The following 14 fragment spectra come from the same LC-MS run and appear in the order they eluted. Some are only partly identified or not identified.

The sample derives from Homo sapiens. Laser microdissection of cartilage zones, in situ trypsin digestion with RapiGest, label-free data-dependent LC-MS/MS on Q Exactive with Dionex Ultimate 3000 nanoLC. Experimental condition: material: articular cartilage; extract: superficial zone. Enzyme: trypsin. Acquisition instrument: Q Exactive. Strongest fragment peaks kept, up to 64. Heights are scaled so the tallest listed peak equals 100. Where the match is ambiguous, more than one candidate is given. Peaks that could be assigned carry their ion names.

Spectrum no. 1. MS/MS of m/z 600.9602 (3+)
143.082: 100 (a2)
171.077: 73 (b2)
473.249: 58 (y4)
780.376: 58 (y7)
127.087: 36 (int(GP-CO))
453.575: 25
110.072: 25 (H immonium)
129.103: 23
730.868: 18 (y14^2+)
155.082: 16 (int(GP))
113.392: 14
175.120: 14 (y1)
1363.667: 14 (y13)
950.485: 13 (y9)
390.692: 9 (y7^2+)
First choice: GP[Oxidation]P[Oxidation]GPP[Oxidation]GKDGLP[Oxidation]GHP[Oxidation]GQR (confidence 0.35)
Measured neutral mass: 1799.859 Da

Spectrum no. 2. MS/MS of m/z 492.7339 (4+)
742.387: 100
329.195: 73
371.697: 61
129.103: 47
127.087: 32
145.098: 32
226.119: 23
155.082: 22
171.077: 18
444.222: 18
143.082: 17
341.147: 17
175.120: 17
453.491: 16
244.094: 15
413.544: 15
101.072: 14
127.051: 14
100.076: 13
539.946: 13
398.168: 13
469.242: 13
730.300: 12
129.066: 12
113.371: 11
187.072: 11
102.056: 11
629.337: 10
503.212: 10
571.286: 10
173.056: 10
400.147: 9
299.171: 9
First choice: none found
Measured neutral mass: 1966.906 Da

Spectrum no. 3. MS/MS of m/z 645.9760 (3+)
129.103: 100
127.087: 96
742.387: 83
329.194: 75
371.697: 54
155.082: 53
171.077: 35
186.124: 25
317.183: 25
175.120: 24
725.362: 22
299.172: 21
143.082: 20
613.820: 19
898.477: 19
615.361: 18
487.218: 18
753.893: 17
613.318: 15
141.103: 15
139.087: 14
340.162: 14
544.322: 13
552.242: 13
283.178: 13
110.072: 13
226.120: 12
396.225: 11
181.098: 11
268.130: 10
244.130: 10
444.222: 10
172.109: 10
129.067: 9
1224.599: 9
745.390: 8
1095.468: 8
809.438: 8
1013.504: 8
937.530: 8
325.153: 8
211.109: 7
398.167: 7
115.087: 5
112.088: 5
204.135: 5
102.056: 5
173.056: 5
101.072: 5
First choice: no reliable match
Measured neutral mass: 1934.906 Da

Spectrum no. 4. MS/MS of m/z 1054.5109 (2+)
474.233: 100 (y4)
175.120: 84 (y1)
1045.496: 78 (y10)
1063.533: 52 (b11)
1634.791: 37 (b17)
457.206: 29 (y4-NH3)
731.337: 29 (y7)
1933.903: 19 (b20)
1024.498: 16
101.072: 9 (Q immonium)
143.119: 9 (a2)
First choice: GIQGPQGPRGDKGEAGEP[Oxidation]GER (confidence 0.40)
Measured neutral mass: 2107.007 Da

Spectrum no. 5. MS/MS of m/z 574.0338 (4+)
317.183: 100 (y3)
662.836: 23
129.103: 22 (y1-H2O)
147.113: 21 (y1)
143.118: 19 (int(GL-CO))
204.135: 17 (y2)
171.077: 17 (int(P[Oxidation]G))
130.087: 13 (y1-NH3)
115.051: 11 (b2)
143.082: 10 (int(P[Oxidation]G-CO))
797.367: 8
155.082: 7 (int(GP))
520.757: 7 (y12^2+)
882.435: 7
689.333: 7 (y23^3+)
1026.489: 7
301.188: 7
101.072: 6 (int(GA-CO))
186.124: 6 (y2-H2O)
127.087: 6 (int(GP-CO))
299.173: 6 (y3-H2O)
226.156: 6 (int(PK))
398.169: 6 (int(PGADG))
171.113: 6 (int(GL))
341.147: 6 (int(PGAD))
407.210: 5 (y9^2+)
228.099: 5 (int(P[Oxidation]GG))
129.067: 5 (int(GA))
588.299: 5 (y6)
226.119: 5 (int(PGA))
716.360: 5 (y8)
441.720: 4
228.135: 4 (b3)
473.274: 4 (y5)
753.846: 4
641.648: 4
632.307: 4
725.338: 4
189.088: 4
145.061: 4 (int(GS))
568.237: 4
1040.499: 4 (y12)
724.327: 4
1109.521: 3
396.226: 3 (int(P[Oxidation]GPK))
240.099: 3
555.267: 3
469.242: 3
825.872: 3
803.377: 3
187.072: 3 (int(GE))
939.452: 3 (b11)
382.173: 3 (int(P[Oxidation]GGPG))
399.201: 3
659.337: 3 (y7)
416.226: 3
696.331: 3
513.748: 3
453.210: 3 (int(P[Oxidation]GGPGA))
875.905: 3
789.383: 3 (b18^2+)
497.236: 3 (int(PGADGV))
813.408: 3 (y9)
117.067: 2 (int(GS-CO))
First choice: GGLGSP[Oxidation]GPKGDKGEP[Oxidation]GGPGADGVP[Oxidation]GK (confidence 0.60); GGLGSPGP[Oxidation]KGDKGEP[Oxidation]GGPGADGVP[Oxidation]GK (confidence 0.15)
These differ only in where the modification sits.
Measured neutral mass: 2292.106 Da

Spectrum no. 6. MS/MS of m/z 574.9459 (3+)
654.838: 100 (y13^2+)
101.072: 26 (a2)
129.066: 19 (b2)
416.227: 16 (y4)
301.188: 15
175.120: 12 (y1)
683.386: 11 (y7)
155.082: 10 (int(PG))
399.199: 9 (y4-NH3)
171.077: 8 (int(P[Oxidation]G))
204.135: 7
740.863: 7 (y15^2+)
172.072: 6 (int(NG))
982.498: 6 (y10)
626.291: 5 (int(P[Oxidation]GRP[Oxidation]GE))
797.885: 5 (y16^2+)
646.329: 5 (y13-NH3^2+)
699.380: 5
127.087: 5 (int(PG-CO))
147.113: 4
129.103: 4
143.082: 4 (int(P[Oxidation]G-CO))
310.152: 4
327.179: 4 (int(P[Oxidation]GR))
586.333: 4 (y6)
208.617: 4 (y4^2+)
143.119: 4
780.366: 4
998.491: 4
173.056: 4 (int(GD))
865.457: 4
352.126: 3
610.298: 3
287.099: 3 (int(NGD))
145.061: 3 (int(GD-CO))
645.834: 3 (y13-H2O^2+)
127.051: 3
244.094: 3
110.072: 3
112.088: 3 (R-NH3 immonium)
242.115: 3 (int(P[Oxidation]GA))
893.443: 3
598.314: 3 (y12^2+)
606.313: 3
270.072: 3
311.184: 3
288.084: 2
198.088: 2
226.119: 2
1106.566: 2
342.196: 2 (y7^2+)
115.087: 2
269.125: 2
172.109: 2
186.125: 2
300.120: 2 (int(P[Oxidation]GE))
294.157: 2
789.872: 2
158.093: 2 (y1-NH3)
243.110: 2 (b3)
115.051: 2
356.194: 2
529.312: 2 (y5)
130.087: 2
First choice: GANGDP[Oxidation]GRP[Oxidation]GEPGLP[Oxidation]GAR (confidence 0.65)
Measured neutral mass: 1721.816 Da

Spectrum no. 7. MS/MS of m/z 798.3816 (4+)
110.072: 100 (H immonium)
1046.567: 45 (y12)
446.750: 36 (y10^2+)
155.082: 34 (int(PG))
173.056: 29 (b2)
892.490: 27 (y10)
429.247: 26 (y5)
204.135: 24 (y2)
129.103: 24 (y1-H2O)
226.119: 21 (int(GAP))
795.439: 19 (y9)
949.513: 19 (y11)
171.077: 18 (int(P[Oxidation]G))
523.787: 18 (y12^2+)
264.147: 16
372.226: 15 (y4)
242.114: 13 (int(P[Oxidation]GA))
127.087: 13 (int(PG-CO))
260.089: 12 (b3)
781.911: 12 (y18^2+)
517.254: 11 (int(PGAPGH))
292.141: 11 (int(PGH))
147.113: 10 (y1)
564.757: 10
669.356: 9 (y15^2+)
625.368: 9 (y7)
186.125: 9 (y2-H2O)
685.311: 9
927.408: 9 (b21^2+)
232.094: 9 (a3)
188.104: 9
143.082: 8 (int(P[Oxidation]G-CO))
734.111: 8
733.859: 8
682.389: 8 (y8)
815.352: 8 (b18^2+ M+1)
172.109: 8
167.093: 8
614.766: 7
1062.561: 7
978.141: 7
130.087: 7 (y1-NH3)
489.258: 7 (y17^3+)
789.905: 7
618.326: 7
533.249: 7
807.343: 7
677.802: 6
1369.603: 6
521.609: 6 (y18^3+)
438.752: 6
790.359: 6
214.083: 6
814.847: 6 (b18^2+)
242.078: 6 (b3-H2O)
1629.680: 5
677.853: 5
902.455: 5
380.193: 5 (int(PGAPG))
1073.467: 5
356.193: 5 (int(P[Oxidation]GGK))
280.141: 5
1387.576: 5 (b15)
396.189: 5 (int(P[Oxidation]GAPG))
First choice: DGSP[Oxidation]GGKGDRGENGSP[Oxidation]GAPGAPGHPGPP[Oxidation]GPVGPAGK (confidence 0.30)
Measured neutral mass: 3189.497 Da

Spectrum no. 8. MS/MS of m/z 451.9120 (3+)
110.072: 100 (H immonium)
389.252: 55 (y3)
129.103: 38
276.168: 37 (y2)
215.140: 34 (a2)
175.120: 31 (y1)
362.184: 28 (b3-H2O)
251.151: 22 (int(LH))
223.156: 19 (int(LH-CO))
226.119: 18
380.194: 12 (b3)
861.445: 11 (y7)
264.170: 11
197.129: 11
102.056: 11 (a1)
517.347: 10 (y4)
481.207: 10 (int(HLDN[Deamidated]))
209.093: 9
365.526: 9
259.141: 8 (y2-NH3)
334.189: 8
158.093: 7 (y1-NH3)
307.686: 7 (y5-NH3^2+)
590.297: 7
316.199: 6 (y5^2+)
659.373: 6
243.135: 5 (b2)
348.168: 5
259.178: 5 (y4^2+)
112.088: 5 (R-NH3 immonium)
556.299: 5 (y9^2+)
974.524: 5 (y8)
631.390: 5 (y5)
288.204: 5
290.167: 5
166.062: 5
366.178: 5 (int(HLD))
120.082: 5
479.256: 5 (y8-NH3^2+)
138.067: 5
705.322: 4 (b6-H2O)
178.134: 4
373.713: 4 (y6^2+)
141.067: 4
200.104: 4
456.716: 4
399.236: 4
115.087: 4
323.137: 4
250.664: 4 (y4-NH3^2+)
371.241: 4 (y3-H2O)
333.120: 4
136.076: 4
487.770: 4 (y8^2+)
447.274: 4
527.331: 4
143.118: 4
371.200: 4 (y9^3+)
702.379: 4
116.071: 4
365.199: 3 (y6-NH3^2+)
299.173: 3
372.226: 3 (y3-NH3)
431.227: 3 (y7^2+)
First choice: ELHLDN[Deamidated]NKLTR (confidence 0.99)
Chemical formula: C57H96N18O20
Intensity explained: 70%
Measured neutral mass: 1352.714 Da

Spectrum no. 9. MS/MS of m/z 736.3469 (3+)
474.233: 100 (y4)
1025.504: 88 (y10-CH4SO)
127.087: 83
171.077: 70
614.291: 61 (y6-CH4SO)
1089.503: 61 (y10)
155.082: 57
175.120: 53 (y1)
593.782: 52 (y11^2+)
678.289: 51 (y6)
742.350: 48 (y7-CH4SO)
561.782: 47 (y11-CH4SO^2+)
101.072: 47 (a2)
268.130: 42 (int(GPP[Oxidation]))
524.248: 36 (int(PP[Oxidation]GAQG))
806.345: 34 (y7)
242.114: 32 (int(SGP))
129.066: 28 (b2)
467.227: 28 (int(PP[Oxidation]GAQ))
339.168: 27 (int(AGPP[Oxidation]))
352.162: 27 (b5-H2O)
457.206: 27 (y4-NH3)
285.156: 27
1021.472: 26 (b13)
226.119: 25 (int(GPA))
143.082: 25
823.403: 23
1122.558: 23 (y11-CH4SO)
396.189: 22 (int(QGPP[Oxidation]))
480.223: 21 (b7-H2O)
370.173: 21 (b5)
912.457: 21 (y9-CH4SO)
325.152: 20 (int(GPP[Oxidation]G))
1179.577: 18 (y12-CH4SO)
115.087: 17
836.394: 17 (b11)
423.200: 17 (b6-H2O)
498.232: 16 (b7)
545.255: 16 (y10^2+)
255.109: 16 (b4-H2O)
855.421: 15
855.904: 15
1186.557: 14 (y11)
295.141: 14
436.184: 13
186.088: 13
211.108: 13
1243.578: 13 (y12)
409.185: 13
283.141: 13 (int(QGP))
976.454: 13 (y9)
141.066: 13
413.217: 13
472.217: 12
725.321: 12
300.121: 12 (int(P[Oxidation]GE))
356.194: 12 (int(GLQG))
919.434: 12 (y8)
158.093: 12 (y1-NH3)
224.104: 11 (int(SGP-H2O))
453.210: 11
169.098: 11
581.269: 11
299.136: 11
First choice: GASGPAGPP[Oxidation]GAQGPP[Oxidation]GLQGM[Oxidation]P[Oxidation]GER (confidence 0.65)
Measured neutral mass: 2206.019 Da

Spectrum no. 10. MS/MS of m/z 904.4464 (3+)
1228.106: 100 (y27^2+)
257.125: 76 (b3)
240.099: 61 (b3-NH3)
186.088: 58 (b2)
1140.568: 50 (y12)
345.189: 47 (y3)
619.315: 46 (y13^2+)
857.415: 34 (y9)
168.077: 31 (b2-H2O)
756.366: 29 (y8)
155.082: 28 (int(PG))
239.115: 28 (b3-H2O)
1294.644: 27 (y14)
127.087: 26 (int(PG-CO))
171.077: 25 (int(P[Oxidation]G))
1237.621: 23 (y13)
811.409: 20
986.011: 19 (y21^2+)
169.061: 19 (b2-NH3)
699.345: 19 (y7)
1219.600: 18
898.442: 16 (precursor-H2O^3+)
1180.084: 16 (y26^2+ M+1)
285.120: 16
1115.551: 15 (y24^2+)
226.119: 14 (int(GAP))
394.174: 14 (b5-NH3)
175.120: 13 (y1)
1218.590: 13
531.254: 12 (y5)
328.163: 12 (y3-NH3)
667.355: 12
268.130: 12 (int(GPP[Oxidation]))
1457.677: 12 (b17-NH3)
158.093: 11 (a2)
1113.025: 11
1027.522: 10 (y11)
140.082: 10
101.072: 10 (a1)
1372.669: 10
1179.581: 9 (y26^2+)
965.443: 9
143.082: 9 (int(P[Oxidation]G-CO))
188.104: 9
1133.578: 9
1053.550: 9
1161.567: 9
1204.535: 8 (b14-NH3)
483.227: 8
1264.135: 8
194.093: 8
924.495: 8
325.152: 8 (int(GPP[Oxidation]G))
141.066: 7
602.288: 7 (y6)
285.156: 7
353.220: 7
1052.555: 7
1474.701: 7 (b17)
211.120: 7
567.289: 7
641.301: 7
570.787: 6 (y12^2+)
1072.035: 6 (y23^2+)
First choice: QGAPGASGDRGPP[Oxidation]GPVGPP[Oxidation]GLTGPAGEP[Oxidation]GR (confidence 0.70)
Measured neutral mass: 2710.317 Da

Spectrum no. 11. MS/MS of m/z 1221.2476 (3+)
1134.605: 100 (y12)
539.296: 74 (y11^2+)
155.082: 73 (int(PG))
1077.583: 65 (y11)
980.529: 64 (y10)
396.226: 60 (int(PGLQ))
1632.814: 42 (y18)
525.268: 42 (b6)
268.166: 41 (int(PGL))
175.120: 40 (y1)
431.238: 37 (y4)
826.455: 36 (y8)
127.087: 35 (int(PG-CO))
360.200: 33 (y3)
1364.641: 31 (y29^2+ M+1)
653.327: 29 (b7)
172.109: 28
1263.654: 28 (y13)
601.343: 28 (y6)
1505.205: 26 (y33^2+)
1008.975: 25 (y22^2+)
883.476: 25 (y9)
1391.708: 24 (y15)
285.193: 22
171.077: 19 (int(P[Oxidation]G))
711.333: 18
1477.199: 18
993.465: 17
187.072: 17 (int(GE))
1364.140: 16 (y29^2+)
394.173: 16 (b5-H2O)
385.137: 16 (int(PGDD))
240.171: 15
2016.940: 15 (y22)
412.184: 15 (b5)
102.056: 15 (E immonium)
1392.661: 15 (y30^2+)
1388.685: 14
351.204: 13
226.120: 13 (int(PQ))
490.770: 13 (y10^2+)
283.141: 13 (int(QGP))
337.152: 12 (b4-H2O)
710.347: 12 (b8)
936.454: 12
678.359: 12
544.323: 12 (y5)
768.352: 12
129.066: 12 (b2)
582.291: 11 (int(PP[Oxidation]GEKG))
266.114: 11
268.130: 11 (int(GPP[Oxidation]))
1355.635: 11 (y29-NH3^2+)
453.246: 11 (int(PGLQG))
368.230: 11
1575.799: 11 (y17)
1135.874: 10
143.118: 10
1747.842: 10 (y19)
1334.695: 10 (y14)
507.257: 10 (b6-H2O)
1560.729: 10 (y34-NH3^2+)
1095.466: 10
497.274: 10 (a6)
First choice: AGEPGLQGPAGPP[Oxidation]GEKGEPGDDGPSGAEGPPGPQGLAGQR (confidence 0.70)
Measured neutral mass: 3660.721 Da

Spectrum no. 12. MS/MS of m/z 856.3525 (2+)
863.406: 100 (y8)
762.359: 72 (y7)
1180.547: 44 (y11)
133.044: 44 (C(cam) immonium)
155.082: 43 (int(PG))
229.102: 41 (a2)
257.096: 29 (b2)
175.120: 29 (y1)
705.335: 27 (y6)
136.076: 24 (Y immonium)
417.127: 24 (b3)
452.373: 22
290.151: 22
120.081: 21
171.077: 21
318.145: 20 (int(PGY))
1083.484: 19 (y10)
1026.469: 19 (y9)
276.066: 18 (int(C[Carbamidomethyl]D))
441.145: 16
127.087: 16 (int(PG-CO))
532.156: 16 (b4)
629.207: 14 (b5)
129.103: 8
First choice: C[Pyro-carbamidomethyl]LC[Carbamidomethyl]DPGYTGPTC[Carbamidomethyl]ATR (confidence 0.75)
Measured neutral mass: 1710.690 Da

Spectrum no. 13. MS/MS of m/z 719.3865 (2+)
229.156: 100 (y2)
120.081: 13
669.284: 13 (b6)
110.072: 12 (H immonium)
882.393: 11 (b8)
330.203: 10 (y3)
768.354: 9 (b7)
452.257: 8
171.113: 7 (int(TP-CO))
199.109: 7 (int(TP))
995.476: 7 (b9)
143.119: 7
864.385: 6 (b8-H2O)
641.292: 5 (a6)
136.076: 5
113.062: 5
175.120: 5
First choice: ESVTDHVNLITPL (confidence 0.99)
Chemical formula: C63H104N16O22
Intensity explained: 81%
Measured neutral mass: 1436.758 Da

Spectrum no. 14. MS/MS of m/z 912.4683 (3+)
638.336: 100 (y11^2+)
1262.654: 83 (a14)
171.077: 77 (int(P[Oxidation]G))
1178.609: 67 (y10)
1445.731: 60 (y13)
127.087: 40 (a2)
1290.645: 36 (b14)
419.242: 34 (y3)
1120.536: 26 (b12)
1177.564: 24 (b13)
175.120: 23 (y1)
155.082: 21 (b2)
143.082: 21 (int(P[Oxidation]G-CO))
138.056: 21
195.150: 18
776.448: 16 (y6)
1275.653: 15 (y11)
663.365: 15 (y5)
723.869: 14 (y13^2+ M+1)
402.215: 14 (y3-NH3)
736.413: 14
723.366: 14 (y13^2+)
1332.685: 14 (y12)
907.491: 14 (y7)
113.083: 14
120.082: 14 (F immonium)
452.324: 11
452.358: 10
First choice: GPP[Oxidation]GRP[Oxidation]GLP[Oxidation]GADGLP[Oxidation]GPP[Oxidation]GTMLMLPFR (confidence 0.35)
Measured neutral mass: 2734.383 Da